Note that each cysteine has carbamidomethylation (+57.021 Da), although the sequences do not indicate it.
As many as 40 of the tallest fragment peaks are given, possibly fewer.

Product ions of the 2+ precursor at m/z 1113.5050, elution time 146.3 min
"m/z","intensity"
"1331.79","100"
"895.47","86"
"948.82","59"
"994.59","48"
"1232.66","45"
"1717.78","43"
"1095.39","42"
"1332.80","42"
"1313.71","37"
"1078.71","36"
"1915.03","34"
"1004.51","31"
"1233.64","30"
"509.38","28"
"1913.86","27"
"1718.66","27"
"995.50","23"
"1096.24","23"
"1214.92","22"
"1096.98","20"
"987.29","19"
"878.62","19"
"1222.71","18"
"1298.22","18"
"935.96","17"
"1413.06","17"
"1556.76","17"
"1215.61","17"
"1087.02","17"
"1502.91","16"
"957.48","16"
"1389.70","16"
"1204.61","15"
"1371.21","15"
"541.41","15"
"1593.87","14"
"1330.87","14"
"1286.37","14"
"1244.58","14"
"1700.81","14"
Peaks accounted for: 509.38 -> y(4), 895.47 -> y(8), 994.59 -> y(9), 1222.71 -> y(11), 1556.76 -> y(14), 541.41 -> b(4), 1004.51 -> b(8), 1232.66 -> b(10), 1331.79 -> b(11), 1717.78 -> b(15), 1913.86 -> b(17), 1215.61 -> b(10)-17, 1313.71 -> b(11)-18, 1700.81 -> b(15)-17, 1204.61 -> a(10) or y(11)-18, 995.50 -> y(9) isotope, 1233.64 -> b(10) isotope, 1332.80 -> b(11) isotope, 1718.66 -> b(15) isotope, 1915.03 -> b(17) isotope
Proposed peptide: FYTEEGNYDIVGNNTPVFF, probability 90%
Calculated mass: 2224.9953 Da
Mass error: +0.1 ppm
Share of listed intensity explained: 62%
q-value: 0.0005
Protein: Vegetative catalase (katA, P26901)
Position in protein: 115-133
Protein's organism: Bacillus subtilis

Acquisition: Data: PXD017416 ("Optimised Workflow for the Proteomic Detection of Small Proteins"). The specimen is from Bacillus subtilis subsp. subtilis str. 168. Sample details: strain: 168 trp+; material: cells; extract: trypsin digest; method: LTQ Orbitrap Elite, CID. Digested with trypsin. For these spectra the fragmentation method was CID. The fragment scans are low resolution (about ±0.5 m/z).